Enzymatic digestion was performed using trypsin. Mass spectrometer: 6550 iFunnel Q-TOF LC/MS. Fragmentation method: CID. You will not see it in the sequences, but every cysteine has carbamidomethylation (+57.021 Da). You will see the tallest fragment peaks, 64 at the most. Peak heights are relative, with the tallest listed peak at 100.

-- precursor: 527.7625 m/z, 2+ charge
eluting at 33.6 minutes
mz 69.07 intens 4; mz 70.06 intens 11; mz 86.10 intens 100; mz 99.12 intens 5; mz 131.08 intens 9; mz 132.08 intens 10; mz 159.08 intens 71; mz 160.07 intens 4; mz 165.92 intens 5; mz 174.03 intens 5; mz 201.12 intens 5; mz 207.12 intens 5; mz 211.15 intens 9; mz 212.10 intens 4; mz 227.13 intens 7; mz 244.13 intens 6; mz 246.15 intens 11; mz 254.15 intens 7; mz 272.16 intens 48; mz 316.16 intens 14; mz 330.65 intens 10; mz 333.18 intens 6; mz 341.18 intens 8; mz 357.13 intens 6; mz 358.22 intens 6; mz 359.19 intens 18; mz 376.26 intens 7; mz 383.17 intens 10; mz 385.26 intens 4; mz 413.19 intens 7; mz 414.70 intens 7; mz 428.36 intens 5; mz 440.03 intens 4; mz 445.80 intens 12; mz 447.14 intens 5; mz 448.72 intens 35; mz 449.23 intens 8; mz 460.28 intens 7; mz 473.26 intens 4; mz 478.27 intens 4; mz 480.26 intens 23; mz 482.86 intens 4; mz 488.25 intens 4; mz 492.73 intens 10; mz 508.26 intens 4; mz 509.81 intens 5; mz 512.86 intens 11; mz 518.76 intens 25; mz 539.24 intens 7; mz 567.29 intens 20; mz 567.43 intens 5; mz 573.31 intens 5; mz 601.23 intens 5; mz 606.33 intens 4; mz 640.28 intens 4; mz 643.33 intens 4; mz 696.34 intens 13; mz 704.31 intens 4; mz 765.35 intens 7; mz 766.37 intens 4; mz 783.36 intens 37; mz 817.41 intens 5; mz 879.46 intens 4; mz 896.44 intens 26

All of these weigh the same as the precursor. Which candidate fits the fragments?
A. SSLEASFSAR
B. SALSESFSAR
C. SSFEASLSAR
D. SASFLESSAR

Answer: B

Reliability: 0.99
Marked peaks: imm(L/I) (86.10) | b2 (159.08) | b3 (272.16) | y7 (783.36) | y8 2+ (448.72) | y8 (896.44) | parent-H2O 2+ (518.76) | y4 (480.26) | y5 (567.29) | b4 (359.19) | y3-NH3 (316.16) | y6 (696.34) | y2 (246.15) | y7-H2O 2+ (383.17) | a2 (131.08) | b4-H2O (341.18) | y7-H2O (765.35) | b3-H2O (254.15) | y3 (333.18) | internal LS (201.12) | b7-H2O (704.31)